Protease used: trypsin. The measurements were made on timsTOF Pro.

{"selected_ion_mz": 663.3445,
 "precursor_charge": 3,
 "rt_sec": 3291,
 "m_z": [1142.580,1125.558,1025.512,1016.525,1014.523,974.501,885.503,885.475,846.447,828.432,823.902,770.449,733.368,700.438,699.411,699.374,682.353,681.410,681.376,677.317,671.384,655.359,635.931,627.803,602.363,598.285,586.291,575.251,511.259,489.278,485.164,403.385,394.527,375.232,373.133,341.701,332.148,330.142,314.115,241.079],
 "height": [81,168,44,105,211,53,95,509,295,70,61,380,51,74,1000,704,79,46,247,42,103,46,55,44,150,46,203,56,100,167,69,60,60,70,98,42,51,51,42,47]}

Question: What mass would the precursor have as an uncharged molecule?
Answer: The value is 1987.012 Da, the product of (m/z − 1.00728) and 3.

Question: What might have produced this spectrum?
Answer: KQNSAGIFQEDAPINSLR, near certain

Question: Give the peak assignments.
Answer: int. QNS at 330.14, y6-NH3++ at 341.70, int. QED at 373.13, y3+ at 375.23, y4+ at 489.28, b5-H2O+ at 511.26, b6+ at 586.29, y5+ at 602.36, a7+ at 671.38, b7-H2O+ at 681.38, y6-H2O+ at 681.41, b7-NH3+ at 682.35, b7+ at 699.37, y6+ at 699.41, y7+ at 770.45, b8-H2O+ at 828.43, b8+ at 846.45, y8+ at 885.48, b9+ at 974.50, y9+ at 1014.52, y10-NH3+ at 1125.56, y10+ at 1142.58

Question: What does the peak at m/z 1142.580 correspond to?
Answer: The peak at m/z 1142.580 is assigned to y10+, which represents the last 10 residues (QEDAPINSLR), charge 1+.

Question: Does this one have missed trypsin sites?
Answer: missed=1; after K1.